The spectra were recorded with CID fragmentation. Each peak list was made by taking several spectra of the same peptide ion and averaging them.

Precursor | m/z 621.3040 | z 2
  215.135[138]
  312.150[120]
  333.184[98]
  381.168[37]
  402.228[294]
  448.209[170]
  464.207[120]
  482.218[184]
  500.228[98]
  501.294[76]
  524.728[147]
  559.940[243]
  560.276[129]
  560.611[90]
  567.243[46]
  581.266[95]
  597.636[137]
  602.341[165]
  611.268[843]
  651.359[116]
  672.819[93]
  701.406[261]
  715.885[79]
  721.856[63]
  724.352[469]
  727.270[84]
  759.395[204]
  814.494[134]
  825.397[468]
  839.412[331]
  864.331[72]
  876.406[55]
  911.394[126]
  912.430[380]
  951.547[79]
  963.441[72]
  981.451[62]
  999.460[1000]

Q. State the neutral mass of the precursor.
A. From (m/z − 1.00728) × 2 we get 1240.593 Da.

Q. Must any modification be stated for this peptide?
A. The answer is no.

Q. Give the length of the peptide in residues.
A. 11 amino acid residues.

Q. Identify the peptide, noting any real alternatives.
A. EISSTIYDASR (prob. 0.99)

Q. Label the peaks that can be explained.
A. 333.18 y(3), 448.21 y(4), 611.27 y(5), 724.35 y(6), 825.40 y(7), 912.43 y(8), 999.46 y(9), 500.23 y(9)²⁺, 981.45 y(9)-H2O, 312.15 b(3)-H2O, 215.14 a(2)

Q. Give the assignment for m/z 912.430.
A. The peak at m/z 912.430 is y(8): the last 8 residues (STIYDASR), charge 1+.

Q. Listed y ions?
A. y3, y4, y5, y6, y7, y8 and y9.